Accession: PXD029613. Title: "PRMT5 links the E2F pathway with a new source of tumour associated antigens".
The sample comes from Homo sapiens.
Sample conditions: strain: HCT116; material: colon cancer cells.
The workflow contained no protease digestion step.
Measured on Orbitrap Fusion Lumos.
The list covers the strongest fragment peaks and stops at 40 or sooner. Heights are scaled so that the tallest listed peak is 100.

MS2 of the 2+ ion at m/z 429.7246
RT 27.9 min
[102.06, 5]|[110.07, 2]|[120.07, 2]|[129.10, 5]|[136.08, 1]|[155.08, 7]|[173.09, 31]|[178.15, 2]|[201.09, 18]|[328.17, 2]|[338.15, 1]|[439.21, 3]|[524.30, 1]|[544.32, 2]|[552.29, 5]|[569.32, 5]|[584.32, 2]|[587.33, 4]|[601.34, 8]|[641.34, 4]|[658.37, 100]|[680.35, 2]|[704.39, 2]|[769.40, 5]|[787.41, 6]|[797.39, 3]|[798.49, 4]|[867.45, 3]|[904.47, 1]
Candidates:
#1 AEGGGRLQA, 99%
PTMs: none
Elemental formula: C34H59N13O13
Calculated mass: 857.4355 Da
Cleavages seen: 6 of 8
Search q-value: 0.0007
Protein match: Protein KIBRA (WWC1, Q8IX03)
Residues: 512-520
Protein's organism: Homo sapiens
Neutral mass: 857.435 Da
Residues the ladder does not order: G5-L7
Peak identities: {"y5": 544.32, "y6": 601.34, "y7": 658.37, "y8": 787.41, "b2": 201.09, "b7": 641.34, "b8": 769.40, "y6-NH3": 584.32, "a2": 173.09, "int GGGR": 328.17, "imm. E": 102.06}